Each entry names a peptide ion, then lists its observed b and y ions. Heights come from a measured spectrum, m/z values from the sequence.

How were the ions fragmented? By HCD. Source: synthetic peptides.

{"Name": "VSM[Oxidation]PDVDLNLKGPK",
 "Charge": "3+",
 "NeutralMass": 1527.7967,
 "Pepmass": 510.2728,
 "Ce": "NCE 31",
 "peak_list": [[147.11, 0.03, "y1"], [187.11, 0.09, "b2"], [244.17, 0.03, "y2"], [301.19, 0.15, "y3"], [328.71, 0.01, "y6^2"], [334.14, 0.03, "b3"], [385.25, 0.08, "y7^2"], [429.28, 0.06, "y4"], [431.20, 0.01, "b4"], [442.76, 0.03, "y8^2"], [492.30, 0.07, "y9^2"], [542.37, 0.06, "y5"], [546.22, 0.01, "b5"], [549.81, 0.06, "y10^2"], [598.34, 1.00, "y11^2"], [656.41, 0.11, "y6"], [671.86, 0.09, "y12^2"], [715.37, 0.07, "y13^2"], [760.32, 0.02, "b7"], [769.49, 0.09, "y7"], [884.52, 0.18, "y8"], [983.59, 0.13, "y9"], [1098.62, 0.10, "y10"], [1195.67, 0.16, "y11"]]}

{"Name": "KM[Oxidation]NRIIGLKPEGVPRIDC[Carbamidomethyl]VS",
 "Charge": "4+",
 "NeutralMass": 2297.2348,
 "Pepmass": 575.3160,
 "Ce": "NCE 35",
 "peak_list": [[106.05, 0.93, "y1"], [205.12, 0.14, "y2"], [273.64, 0.05, "b4^2"], [276.14, 0.03, "b2"], [330.19, 0.05, "b5^2"], [386.73, 0.09, "b6^2"], [389.91, 0.04, "b10^3"], [415.24, 0.11, "b7^2"], [432.92, 0.06, "b11^3"], [451.93, 0.08, "b12^3"], [471.78, 0.32, "b8^2"], [484.95, 0.14, "b13^3"], [535.83, 0.86, "b9^2"], [546.28, 0.04, "b4"], [547.30, 0.09, "y15^3"], [566.28, 0.03, "y10^2"], [569.33, 0.16, "b15^3"], [584.36, 0.09, "b10^2"], [614.80, 0.05, "y11^2"], [645.37, 0.95, "b17^3"], [648.88, 0.13, "b11^2"], [677.39, 0.43, "b12^2"], [698.72, 1.00, "b18^3"], [726.92, 0.13, "b13^2"], [731.74, 0.09, "b19^3"], [772.45, 0.06, "b6"], [846.41, 0.54, "y7"], [942.56, 0.42, "b8"], [1070.65, 0.26, "b9"], [1228.60, 0.04, "y11"]]}

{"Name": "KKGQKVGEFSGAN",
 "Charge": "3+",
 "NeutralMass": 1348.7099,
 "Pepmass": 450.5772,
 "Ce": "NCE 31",
 "peak_list": [[129.10, 0.14, "b2^2"], [133.06, 1.00, "y1"], [204.10, 0.06, "y2"], [257.20, 0.05, "b2"], [261.12, 0.01, "y3"], [314.22, 0.01, "b3"], [335.22, 0.01, "b6^2"], [348.15, 0.01, "y4"], [363.73, 0.01, "b7^2"], [428.26, 0.03, "b8^2"], [442.28, 0.03, "b4"], [501.79, 0.05, "b9^2"], [545.31, 0.07, "b10^2"], [570.37, 0.03, "b5"], [573.82, 0.45, "b11^2"], [609.34, 0.52, "b12^2"], [669.44, 0.03, "b6"], [726.46, 0.02, "b7"], [855.50, 0.03, "b8"], [1002.57, 0.01, "b9"], [1146.63, 0.01, "b11"]]}

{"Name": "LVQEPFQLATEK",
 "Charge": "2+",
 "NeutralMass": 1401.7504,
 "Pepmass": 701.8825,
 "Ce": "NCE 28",
 "peak_list": [[147.11, 0.29, "y1"], [213.16, 0.23, "b2"], [341.22, 0.20, "b3"], [448.24, 0.10, "y4"], [467.26, 0.18, "y8^2"], [561.32, 0.09, "y5"], [933.50, 1.00, "y8"], [1062.55, 0.24, "y9"], [1190.61, 0.25, "y10"]]}

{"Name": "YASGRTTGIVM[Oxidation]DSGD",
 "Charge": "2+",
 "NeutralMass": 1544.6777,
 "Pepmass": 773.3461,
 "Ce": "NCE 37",
 "peak_list": [[134.04, 0.23, "y1"], [191.07, 0.39, "y2"], [235.11, 0.31, "b2"], [278.10, 0.16, "y3"], [322.14, 0.03, "b3"], [393.13, 0.09, "y4"], [397.69, 0.02, "b8^2"], [454.24, 0.05, "b9^2"], [503.77, 0.01, "b10^2"], [535.26, 0.16, "b5"], [540.16, 0.12, "y5"], [577.29, 0.02, "b11^2"], [636.31, 0.05, "b6"], [639.23, 0.05, "y6"], [737.36, 0.10, "b7"], [794.38, 0.45, "b8"], [907.46, 1.00, "b9"], [1006.53, 0.67, "b10"], [1153.57, 0.08, "b11"], [1224.55, 0.02, "y12"], [1268.59, 0.05, "b12"], [1311.58, 0.04, "y13"], [1382.62, 0.01, "y14"]]}